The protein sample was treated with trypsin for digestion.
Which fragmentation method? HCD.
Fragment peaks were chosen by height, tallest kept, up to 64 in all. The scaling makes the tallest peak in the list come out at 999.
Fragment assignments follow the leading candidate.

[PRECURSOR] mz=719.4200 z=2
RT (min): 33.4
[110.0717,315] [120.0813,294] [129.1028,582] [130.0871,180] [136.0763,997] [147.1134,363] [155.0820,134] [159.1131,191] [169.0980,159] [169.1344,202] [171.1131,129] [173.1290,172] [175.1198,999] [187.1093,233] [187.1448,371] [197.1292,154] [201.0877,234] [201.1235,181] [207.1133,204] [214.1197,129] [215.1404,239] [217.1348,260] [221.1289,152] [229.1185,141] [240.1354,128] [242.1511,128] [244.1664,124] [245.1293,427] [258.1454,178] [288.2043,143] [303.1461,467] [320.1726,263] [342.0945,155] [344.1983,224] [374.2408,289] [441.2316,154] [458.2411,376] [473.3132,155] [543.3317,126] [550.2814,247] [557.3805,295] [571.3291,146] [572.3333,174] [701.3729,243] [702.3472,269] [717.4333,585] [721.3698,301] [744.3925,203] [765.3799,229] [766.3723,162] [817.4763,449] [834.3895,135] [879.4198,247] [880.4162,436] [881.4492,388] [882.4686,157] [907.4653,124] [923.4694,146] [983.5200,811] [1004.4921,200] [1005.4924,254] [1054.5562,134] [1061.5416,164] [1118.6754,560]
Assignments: 175.1198 y1, 136.0763 imm(Y), 1118.6754 y10, 303.1461 b2-NH3, 110.0717 imm(H), 557.3805 y5, 320.1726 b2, 441.2316 b7++, 288.2043 y2
Leading candidate: YRPLVHDVLGLR (very likely)
Formula: C66H108N20O16 | Intensity explained: 24% | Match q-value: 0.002 | Residues whose order the peaks leave open: Y1-R2, P3-D7, V8-G10